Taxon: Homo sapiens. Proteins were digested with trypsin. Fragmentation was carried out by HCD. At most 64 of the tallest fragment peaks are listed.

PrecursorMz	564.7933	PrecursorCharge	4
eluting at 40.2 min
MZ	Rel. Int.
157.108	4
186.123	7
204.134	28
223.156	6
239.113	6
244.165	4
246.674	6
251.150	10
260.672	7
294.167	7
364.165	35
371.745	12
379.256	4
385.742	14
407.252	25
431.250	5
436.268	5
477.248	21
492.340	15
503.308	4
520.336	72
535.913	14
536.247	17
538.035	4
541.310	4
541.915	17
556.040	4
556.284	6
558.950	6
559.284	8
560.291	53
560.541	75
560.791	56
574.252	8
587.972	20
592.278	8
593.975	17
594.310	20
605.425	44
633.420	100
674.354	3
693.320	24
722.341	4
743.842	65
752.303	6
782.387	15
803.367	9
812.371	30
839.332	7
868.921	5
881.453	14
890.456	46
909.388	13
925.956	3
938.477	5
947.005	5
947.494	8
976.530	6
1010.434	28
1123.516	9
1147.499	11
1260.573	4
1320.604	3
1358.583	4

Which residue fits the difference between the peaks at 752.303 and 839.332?
The difference is 87.029, which corresponds to serine (S), residue mass 87.032.

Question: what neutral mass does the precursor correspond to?
By the relation M = (m/z − 1.00728) × 4, M is 2255.144 Da.

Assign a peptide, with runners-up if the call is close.
RHLLIHTGVRSFSC[Carbamidomethyl]DIC[Carbamidomethyl]GK
Confidence in the match: confident

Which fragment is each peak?
186.123 (y2-18), 204.134 (y2), 223.156 (internal HL-28), 239.113 (internal HT), 251.150 (internal HL), 260.672 (b4^2), 294.167 (b2), 364.165 (y3), 379.256 (a3), 385.742 (b6^2), 407.252 (b3), 436.268 (b7^2), 477.248 (y4), 492.340 (a4), 503.308 (b4-17), 520.336 (b4), 541.915 (y14^3), 560.291 (precursor-18^4), 560.541 (precursor-17^4), 560.791 (precursor-17^4+i), 592.278 (y5), 593.975 (b15^3), 594.310 (b15^3+i), 605.425 (a5), 633.420 (b5), 693.320 (y12^2), 743.842 (y13^2), 752.303 (y6), 803.367 (y14-18^2), 812.371 (y14^2), 839.332 (y7), 868.921 (y15^2), 881.453 (b15-18^2), 890.456 (b15^2), 938.477 (b16-17^2), 947.005 (b16^2)

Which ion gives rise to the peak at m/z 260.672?
m/z 260.672, ion b4^2, the first 4 residues (RHLL), charge 2+.